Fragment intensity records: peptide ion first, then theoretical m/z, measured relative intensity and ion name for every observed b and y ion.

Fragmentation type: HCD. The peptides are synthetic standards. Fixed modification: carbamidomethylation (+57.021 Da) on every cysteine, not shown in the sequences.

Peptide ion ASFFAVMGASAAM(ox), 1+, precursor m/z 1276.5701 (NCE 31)
159.076	8	b2
166.053	45	y1
237.090	68	y2
306.145	12	b3
308.127	34	y3
395.159	35	y4
453.213	69	b4
466.197	14	y5
523.218	41	y6
524.250	100	b5
623.319	88	b6
654.259	55	y7
753.327	11	y8
754.359	22	b7
811.381	33	b8
882.418	27	b9

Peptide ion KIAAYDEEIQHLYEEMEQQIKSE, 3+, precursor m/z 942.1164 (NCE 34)
235.092	12	y2
242.186	42	b2
313.223	15	b3
363.187	100	y3
384.261	12	b4
476.271	19	y4
547.324	8	b5
604.330	8	y5
649.822	27	b11 2+
662.351	12	b6
706.364	15	b12 2+
732.389	4	y6
787.896	8	b13 2+
791.393	4	b7
852.417	12	b14 2+
861.431	4	y7
916.939	23	b15 2+
920.436	19	b8
982.459	8	b16 2+
1033.520	12	b9
1046.980	12	b17 2+
1161.579	19	b10
1250.557	4	y10

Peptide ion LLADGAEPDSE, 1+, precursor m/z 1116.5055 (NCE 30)
148.060	3	y1
227.175	11	b2
235.092	9	y2
298.213	4	b3
350.119	6	y3
413.239	6	b4
447.172	100	y4
470.261	6	b5
541.298	12	b6
576.215	9	y5
670.341	15	b7
819.300	3	y8

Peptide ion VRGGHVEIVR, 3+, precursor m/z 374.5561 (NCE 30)
175.119	35	y1
254.143	49	b5 2+
256.177	3	b2
274.187	12	y2
303.677	6	b6 2+
308.195	2	y5 2+
368.198	17	b7 2+
370.220	14	b4
376.724	3	y6 2+
387.271	43	y3
424.741	3	b8 2+
433.746	3	y8 2+
507.279	100	b5
516.314	90	y4
606.347	2	b6
615.382	32	y5
735.390	2	b7

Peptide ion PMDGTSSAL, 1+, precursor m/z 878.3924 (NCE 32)
229.101	26	b2
344.127	100	b3
401.149	36	b4
502.197	28	b5
589.229	13	b6
676.261	10	b7
747.298	16	b8